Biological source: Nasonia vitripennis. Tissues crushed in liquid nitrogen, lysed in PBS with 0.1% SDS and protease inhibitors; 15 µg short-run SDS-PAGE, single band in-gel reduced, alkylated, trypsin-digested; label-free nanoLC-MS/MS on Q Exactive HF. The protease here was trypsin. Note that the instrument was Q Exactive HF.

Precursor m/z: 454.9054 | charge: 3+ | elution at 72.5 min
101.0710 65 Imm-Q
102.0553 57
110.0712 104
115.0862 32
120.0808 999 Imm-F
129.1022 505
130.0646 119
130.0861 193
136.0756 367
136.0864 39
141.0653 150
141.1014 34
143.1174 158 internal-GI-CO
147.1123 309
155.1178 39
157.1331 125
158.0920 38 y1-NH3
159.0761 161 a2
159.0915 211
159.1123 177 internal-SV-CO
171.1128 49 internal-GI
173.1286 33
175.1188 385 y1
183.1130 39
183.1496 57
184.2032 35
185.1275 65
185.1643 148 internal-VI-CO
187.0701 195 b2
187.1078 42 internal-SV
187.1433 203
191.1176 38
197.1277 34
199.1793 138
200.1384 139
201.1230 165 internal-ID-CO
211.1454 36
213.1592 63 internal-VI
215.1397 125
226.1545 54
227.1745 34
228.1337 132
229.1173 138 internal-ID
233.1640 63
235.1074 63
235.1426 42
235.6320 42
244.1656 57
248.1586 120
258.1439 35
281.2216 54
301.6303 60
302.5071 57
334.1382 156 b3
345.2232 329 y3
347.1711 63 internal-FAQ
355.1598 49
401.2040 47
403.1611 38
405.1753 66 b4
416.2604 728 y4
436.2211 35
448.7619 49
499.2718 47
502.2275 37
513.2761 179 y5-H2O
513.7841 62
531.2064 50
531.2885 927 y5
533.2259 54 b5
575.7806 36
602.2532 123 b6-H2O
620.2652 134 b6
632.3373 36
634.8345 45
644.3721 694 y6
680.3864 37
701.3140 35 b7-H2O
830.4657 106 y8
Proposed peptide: ADFAQSVIDAGIR (confidence 99%)
Modifications: none
Theoretical neutral mass: 1361.6939 Da
Share of listed intensity explained: 58%
From protein: Pyruvate carboxylase (100115516, A0A7M7TEM9)
Species: Nasonia vitripennis